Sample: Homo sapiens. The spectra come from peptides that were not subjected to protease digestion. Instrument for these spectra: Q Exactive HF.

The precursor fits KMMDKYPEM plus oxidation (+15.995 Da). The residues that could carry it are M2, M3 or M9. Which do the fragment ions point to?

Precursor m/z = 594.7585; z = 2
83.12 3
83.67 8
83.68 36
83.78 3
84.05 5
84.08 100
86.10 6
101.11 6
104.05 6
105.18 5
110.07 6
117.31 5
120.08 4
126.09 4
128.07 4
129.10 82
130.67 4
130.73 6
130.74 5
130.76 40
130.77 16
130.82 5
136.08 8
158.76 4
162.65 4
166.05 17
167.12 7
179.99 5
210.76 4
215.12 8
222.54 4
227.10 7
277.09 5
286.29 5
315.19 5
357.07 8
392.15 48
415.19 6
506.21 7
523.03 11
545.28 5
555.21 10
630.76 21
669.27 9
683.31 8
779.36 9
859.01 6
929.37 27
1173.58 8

So it is M9: KMMDKYPEM[Oxidation]. y1 at 166.05, y3 at 392.15 and y4 at 555.21 can be explained by M9 but not by M3. The ion evidence from y1 at 166.05, y3 at 392.15 and y7 at 929.37 matches a modified M9 and not a modification on M2.

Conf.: confident
Explained peaks: 166.05 (y1) | 392.15 (y3) | 555.21 (y4) | 683.31 (y5) | 929.37 (y7) | 506.21 (b4) | 277.09 (y2-H2O) | 779.36 (b6-H2O) | 101.11 (a1) | 84.05 (immonium E-H2O) | 84.08 (immonium K-NH3) | 104.05 (immonium M) | 136.08 (immonium Y)